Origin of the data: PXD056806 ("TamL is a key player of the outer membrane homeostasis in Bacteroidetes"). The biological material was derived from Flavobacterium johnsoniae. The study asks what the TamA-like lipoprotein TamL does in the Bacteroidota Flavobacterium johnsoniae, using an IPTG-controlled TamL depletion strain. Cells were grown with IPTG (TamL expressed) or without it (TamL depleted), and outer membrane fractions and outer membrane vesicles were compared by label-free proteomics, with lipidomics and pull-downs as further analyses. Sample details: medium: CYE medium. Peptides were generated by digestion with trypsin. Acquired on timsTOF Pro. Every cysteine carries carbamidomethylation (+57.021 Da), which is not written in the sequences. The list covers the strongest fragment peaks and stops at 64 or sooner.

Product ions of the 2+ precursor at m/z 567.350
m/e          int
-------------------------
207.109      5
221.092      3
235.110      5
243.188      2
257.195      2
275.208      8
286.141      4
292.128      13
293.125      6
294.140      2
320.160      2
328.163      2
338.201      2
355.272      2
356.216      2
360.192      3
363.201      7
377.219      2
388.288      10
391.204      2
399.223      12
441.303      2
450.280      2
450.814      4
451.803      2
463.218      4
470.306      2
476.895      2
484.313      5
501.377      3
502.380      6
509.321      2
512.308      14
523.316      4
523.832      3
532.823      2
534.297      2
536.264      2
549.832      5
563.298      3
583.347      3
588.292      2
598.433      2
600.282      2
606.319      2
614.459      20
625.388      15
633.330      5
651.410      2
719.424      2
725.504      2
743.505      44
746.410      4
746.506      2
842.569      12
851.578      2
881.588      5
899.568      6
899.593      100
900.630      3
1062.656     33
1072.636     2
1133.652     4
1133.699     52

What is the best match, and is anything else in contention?
AYGVELLLKK - 0.99

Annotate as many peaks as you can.
207.109 = a2, 221.092 = internal YG, 235.110 = b2, 257.195 = y2-18, 275.208 = y2, 286.141 = internal GVE, 292.128 = b3, 320.160 = internal YGV, 355.272 = internal LLK, 356.216 = internal ELL, 363.201 = a4, 388.288 = y3, 391.204 = b4, 399.223 = internal GVEL, 441.303 = y8-18^2, 501.377 = y4, 523.316 = y9-17^2, 614.459 = y5, 633.330 = b6, 725.504 = y6-18, 743.505 = y6, 746.410 = b7, 842.569 = y7, 881.588 = y8-18, 899.593 = y8, 1062.656 = y9, 1133.699 = precursor

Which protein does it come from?
TonB-dependent Receptor Plug Domain (SAMN05444388_101504, A0A1M5GPF1), residues 750 to 759 (shared; other genes: 1).

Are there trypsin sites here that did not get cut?
It contains 1, located after K9.

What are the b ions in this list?
b2, b3, b4, b6 and b7.

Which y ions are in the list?
y2, y3, y4, y5, y6, y7, y8 and y9.